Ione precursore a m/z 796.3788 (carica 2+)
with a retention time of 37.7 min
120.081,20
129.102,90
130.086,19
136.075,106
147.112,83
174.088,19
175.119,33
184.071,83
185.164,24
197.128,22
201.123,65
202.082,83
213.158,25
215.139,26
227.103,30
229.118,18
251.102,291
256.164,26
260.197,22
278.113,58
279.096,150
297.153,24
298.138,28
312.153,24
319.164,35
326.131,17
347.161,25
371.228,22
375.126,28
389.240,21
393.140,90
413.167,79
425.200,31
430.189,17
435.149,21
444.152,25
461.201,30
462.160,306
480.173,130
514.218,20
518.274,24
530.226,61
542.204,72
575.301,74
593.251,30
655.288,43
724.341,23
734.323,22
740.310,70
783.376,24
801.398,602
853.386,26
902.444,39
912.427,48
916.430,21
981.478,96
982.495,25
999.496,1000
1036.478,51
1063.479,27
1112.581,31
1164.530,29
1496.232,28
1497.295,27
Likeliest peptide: DYNSLPTPEGEELK
Certainty: secure
Chemical formula: C69H106N16O27; Calculated mass: 1590.7413 Da; Precursor mass error: +1.1 ppm; Matched intensity: 80%; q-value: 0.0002; Protein: UTP--glucose-1-phosphate uridylyltransferase (412069, A0A7M7GWK7); Protein positions: 94-107; Organism: Apis mellifera; Measured neutral mass: 1590.743 Da; Order not fixed by the main ion series: D1-Y2, P8-E9, G10-E11
Fragment assignments: {"y1-18": 129.10, "y1-17": 130.09, "immonium Y": 136.08, "y1": 147.11, "int. NS-28": 174.09, "int. NS-18": 184.07, "int. SL": 201.12, "int. NS": 202.08, "int. PE": 227.10, "a2": 251.10, "y2": 260.20, "int. YN": 278.11, "b2": 279.10, "y3-18": 371.23, "b3-18": 375.13, "y3": 389.24, "b3": 393.14, "int. PEGE": 413.17, "int. PTPE": 425.20, "b4-18": 462.16, "b4": 480.17, "int. PEGEE": 542.20, "y5": 575.30, "b5": 593.25, "int. PEGEEL": 655.29, "y7": 801.40, "y8": 902.44, "y9-18": 981.48, "y9": 999.50, "y10": 1112.58}

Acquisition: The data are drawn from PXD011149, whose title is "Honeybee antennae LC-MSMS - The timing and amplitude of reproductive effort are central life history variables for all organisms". Source species: Apis mellifera. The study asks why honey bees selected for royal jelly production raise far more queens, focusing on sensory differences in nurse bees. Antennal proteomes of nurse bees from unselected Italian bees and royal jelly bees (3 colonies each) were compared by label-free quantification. Proteins were subjected to digestion with trypsin. Instrument used: Q Exactive.